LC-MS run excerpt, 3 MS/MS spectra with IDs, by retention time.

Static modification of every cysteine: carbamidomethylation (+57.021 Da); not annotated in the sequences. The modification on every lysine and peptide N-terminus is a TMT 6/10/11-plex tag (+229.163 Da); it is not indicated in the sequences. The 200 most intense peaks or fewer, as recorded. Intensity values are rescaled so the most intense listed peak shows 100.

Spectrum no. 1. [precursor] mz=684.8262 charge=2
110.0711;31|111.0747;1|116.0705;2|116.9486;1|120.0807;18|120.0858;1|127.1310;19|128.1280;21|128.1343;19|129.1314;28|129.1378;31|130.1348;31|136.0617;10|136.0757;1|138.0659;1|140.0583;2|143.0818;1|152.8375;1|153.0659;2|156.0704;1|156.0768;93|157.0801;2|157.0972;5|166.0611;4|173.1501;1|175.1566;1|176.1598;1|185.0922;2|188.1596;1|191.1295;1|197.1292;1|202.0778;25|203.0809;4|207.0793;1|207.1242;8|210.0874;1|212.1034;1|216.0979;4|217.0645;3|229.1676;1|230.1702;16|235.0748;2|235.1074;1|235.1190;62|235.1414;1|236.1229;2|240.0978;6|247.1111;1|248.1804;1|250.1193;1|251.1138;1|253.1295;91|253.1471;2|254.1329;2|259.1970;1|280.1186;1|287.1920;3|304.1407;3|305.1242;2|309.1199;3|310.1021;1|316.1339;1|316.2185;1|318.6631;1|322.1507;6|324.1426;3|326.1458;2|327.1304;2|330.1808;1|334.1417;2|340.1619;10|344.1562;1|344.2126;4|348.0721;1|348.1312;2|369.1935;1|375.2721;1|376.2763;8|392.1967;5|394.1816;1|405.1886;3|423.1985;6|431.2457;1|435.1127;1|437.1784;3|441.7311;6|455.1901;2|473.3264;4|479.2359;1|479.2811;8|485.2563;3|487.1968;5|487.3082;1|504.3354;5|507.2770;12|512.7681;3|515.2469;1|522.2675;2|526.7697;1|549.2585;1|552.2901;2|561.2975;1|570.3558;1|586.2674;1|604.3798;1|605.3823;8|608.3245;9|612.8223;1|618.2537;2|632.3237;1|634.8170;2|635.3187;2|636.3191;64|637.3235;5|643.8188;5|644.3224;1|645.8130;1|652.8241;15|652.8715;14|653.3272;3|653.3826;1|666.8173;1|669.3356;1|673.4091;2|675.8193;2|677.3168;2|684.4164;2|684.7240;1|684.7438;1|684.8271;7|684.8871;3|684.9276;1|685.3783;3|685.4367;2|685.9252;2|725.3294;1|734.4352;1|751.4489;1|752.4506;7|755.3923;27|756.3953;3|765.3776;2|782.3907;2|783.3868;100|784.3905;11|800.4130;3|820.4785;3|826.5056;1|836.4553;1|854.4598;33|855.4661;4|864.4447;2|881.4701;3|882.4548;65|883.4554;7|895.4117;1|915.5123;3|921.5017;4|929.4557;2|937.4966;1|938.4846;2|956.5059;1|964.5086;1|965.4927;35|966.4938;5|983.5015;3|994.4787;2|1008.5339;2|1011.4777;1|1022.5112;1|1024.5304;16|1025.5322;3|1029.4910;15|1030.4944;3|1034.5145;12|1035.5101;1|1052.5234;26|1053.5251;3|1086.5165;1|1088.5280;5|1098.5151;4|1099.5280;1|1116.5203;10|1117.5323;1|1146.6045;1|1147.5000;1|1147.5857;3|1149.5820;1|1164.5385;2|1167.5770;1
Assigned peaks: 156.08 -> y1 +H | 253.13 -> y2 +P | 340.16 -> y3 +S | 487.20 -> y4 +M[+15.9949] | 586.27 -> y5 +V | 287.19 -> b1 +G | 344.21 -> b2 +G | 507.28 -> b3 +Y | 636.32 -> b4 +E | 783.39 -> b5 +F | 882.45 -> b6 +V | 1029.49 -> b7 +M[+15.9949] | 1116.52 -> b8 +S | 138.07 -> y1-H2O | 235.12 -> y2-H2O | 322.15 -> y3-H2O | 423.20 -> y4-CH4SO | 522.27 -> y5-CH4SO | 669.34 -> y6-CH4SO | 765.38 -> b5-H2O | 864.44 -> b6-H2O | 965.49 -> b7-CH4SO | 1011.48 -> b7-H2O | 1052.52 -> b8-CH4SO | 1098.52 -> b8-H2O | 1149.58 -> b9-CH4SO | 259.20 -> a1 | 316.22 -> a2 | 479.28 -> a3 | 608.32 -> a4 | 755.39 -> a5 | 854.46 -> a6 | 1088.53 -> a8 | 652.82 -> p-CH4SO++ | 675.82 -> p-H2O++ | 684.83 -> p++ | 157.10 -> int(SP-CO) | 185.09 -> int(SP) | 207.08 -> int(M[+15.9949]S-CO) | 217.06 -> int(M[+15.9949]S-H2O) | 235.07 -> int(M[+15.9949]S) | 247.11 -> int(VM[+15.9949]) | 316.13 -> int(VM[+15.9949]S-H2O) | 334.14 -> int(VM[+15.9949]S) | 394.18 -> int(FVM[+15.9949]) | 110.07 -> imm(H) | 120.08 -> imm(F) | 136.08 -> imm(Y) | 230.17 -> intact tag | 127.13 -> reporter | 128.13 -> reporter | 128.13 -> reporter | 129.13 -> reporter | 129.14 -> reporter | 130.13 -> reporter | 111.07 -> imm(H) isotope | 157.08 -> y1 isotope | 236.12 -> y2-H2O isotope | 254.13 -> y2 isotope | 637.32 -> b4 isotope | 653.33 -> p-CH4SO++ isotope | 756.40 -> a5 isotope | 784.39 -> b5 isotope | 855.47 -> a6 isotope | 883.46 -> b6 isotope | 966.49 -> b7-CH4SO isotope | 1030.49 -> b7 isotope | 1053.53 -> b8-CH4SO isotope | 1099.53 -> b8-H2O isotope | 1117.53 -> b8 isotope
Best hit: GGYEFVM[+15.9949]SPH, firm, 99%
Modifications: oxidation on M7
Bond coverage: 9 of 9
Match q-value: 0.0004
Source protein: Threonine--tRNA ligase (thrS, A0A1Z3W040)

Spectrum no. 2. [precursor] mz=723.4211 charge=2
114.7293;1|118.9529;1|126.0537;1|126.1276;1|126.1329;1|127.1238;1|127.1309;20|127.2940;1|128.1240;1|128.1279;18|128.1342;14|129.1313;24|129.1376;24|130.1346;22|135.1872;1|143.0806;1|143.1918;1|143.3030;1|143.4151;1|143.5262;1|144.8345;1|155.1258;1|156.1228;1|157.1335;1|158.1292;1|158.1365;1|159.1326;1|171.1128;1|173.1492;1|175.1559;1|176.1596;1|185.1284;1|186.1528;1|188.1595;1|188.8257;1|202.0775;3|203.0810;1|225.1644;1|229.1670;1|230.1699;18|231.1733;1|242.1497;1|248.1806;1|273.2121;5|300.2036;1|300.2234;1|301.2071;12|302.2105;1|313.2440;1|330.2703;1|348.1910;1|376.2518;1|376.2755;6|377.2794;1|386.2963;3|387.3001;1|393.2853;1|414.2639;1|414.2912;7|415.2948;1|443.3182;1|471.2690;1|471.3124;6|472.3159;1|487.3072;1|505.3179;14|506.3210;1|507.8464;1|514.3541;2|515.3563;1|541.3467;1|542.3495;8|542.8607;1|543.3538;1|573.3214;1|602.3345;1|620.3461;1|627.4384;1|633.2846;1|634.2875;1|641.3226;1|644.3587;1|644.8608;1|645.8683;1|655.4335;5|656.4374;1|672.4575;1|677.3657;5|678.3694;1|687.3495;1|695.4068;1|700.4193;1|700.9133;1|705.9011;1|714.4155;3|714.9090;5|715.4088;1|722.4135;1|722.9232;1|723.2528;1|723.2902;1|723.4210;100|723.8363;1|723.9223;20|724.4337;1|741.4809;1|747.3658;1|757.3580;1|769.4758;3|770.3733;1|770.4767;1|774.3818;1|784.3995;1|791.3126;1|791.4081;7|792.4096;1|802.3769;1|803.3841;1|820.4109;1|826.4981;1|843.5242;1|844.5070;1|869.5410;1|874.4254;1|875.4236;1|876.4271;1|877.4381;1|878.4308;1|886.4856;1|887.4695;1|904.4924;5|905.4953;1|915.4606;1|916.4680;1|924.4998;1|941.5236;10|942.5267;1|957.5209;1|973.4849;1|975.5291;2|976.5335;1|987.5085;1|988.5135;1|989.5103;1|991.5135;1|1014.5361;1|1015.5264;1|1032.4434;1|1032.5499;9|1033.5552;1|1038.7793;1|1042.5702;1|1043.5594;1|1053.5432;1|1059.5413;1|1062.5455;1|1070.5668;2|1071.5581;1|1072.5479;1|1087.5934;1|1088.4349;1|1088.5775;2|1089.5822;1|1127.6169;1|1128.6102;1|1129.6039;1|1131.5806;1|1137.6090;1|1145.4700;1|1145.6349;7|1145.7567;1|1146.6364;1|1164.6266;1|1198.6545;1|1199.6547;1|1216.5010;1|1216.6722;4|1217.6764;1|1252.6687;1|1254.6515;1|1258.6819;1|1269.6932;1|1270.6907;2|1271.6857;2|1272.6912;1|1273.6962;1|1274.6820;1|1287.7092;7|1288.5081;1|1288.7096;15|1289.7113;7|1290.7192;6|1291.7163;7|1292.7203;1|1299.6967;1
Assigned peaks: 376.28 -> y1 +K | 505.32 -> y2 +E | 620.35 -> y3 +D | 677.37 -> y4 +G | 791.41 -> y5 +N | 904.49 -> y6 +L | 975.53 -> y7 +A | 1032.55 -> y8 +G | 1145.63 -> y9 +L | 573.32 -> y9++ | 301.21 -> b1 +A | 414.29 -> b2 +L | 471.31 -> b3 +G | 542.35 -> b4 +A | 655.43 -> b5 +L | 769.48 -> b6 +N | 826.50 -> b7 +G | 941.52 -> b8 +D | 1070.57 -> b9 +E | 487.31 -> y2-H2O | 602.33 -> y3-H2O | 774.38 -> y5-NH3 | 886.49 -> y6-H2O | 887.47 -> y6-NH3 | 957.52 -> y7-H2O | 1014.54 -> y8-H2O | 1015.53 -> y8-NH3 | 1127.62 -> y9-H2O | 1128.61 -> y9-NH3 | 924.50 -> b8-NH3 | 1053.54 -> b9-NH3 | 273.21 -> a1 | 386.30 -> a2 | 443.32 -> a3 | 514.35 -> a4 | 627.44 -> a5 | 741.48 -> a6 | 1042.57 -> a9 | 714.42 -> p-H2O++ | 714.91 -> p-NH3++ | 723.42 -> p++ | 157.13 -> int(AL-CO) | 171.11 -> int(LG) | 185.13 -> int(AL) | 242.15 -> int(LGA) | 230.17 -> intact tag | 126.13 -> reporter | 126.13 -> reporter | 127.12 -> reporter | 127.13 -> reporter | 128.12 -> reporter | 128.13 -> reporter | 128.13 -> reporter | 129.13 -> reporter | 129.14 -> reporter | 130.13 -> reporter | 231.17 -> intact tag isotope | 302.21 -> b1 isotope | 377.28 -> y1 isotope | 387.30 -> a2 isotope | 415.29 -> b2 isotope | 472.32 -> b3 isotope | 506.32 -> y2 isotope | 515.36 -> a4 isotope | 543.35 -> b4 isotope | 656.44 -> b5 isotope | 678.37 -> y4 isotope | 715.41 -> p-NH3++ isotope | 723.92 -> p++ isotope | 770.48 -> b6 isotope | 792.41 -> y5 isotope | 905.50 -> y6 isotope | 942.53 -> b8 isotope | 976.53 -> y7 isotope | 1033.56 -> y8 isotope | 1129.60 -> y9-NH3 isotope | 1146.64 -> y9 isotope
Best hit: ALGALNGDEK, firm, 99%
Modifications: only the fixed ones
Bond coverage: 9 of 9
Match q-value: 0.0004
Source protein: Elongation factor Tu (tuf, A0A0N0ZV85)

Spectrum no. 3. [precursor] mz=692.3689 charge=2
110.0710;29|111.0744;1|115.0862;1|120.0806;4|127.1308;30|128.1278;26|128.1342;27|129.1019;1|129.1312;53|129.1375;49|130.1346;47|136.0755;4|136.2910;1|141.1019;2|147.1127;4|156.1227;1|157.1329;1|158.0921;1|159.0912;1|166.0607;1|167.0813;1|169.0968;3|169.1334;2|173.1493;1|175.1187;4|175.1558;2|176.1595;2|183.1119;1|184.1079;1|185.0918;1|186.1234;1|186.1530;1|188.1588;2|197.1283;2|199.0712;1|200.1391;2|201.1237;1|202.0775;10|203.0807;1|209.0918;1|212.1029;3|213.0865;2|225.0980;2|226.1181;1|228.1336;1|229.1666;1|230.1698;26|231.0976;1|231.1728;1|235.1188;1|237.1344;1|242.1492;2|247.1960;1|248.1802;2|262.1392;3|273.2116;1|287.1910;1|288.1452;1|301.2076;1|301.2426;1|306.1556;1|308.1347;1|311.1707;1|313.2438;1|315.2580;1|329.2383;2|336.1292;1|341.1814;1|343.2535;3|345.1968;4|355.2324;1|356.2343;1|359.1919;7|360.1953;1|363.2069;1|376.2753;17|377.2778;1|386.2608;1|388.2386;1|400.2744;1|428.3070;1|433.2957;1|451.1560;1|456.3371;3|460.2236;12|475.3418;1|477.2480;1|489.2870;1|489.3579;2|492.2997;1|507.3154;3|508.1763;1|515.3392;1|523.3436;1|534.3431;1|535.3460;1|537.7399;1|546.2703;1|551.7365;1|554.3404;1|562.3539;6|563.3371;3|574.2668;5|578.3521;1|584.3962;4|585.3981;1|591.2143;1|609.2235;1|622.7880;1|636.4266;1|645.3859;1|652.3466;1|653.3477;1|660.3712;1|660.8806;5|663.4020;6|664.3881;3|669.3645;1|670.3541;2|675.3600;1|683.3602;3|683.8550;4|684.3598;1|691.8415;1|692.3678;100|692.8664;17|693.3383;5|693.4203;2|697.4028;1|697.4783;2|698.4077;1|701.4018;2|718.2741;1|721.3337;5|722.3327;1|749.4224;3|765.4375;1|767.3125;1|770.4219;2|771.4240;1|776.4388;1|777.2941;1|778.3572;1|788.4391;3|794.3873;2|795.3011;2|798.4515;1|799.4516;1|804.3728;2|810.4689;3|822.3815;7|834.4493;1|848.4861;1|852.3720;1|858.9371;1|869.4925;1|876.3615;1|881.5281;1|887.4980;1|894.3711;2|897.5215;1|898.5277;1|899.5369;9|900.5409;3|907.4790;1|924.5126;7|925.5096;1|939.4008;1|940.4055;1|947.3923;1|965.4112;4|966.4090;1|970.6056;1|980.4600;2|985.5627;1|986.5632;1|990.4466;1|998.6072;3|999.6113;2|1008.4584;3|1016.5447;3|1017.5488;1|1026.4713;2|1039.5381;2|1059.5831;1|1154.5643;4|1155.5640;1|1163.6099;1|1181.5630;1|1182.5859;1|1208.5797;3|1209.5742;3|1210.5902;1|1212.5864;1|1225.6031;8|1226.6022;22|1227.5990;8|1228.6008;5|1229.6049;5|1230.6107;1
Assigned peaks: 376.28 -> y1 +K | 562.35 -> y2 +W | 663.40 -> y3 +T | 810.47 -> y4 +F | 924.51 -> y5 +N | 1039.54 -> y6 +N[+0.9840] | 345.20 -> b1 +D | 460.22 -> b2 +N[+0.9840] | 574.27 -> b3 +N | 721.33 -> b4 +F | 822.38 -> b5 +T | 1008.46 -> b6 +W | 645.39 -> y3-H2O | 907.48 -> y5-NH3 | 804.37 -> b5-H2O | 990.45 -> b6-H2O | 546.27 -> a3 | 693.34 -> a4 | 794.39 -> a5 | 980.46 -> a6 | 683.36 -> p-H2O++ | 683.86 -> p-NH3++ | 692.37 -> p++ | 120.08 -> imm(F) | 159.09 -> imm(W) | 230.17 -> intact tag | 127.13 -> reporter | 128.13 -> reporter | 128.13 -> reporter | 129.13 -> reporter | 129.14 -> reporter | 130.13 -> reporter | 231.17 -> intact tag isotope | 377.28 -> y1 isotope | 684.36 -> p-NH3++ isotope | 692.87 -> p++ isotope | 722.33 -> b4 isotope | 925.51 -> y5 isotope
Best hit: DN[+0.9840]NFTWK, firm, 99%
Modifications: deamidation on N2
Bond coverage: 6 of 6
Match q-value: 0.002

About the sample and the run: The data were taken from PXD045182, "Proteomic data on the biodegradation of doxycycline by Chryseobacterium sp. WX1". The specimen is from Chryseobacterium sp. P567. A doxycycline-degrading bacterium, Chryseobacterium sp. WX1, was studied to understand the molecular basis of doxycycline degradation. Cells were grown in triplicate in degradation medium with or without doxycycline (50 mg/L) for 24 h, and proteomes were compared by TMT-labelled quantitative proteomics, with the pooled TMT sample fractionated into 14 runs. The digestion used trypsin. The instrument in this experiment was Orbitrap Exploris 480; ions were fragmented by HCD.